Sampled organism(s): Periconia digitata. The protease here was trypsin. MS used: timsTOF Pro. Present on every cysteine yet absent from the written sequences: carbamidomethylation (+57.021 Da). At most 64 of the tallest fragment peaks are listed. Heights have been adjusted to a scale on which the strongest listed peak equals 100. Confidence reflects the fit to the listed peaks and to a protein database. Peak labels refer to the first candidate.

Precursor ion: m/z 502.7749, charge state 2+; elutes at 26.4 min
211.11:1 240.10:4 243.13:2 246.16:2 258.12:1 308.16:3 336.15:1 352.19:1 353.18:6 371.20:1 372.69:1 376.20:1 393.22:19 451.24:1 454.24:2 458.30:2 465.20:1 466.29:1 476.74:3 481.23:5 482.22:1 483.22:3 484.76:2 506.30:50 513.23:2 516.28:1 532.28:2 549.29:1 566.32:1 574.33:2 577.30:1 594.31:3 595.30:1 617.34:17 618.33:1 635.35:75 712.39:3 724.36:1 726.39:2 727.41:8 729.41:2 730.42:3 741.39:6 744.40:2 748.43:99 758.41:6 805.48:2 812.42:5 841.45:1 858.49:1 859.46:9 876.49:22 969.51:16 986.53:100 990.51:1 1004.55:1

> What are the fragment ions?
y2 at 246.16, y3 at 393.22, y4 at 506.30, y5 at 635.35, y6 at 748.43, y7 at 876.49, y3-NH3 at 376.20, y5-H2O at 617.34, y6-H2O at 730.42, y7-H2O at 858.49, y7-NH3 at 859.46, b2-NH3 at 240.10, b3-H2O at 352.19, b3-NH3 at 353.18, b4-H2O at 481.23, b4-NH3 at 482.22, b5-H2O at 594.31, b5-NH3 at 595.30, b6-H2O at 741.39, b7-H2O at 812.42, p at 1004.55, internal LE at 243.13

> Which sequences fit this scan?
QQLELFAR
Estimated confidence: near certain

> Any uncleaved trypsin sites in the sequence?
Missed sites: 0.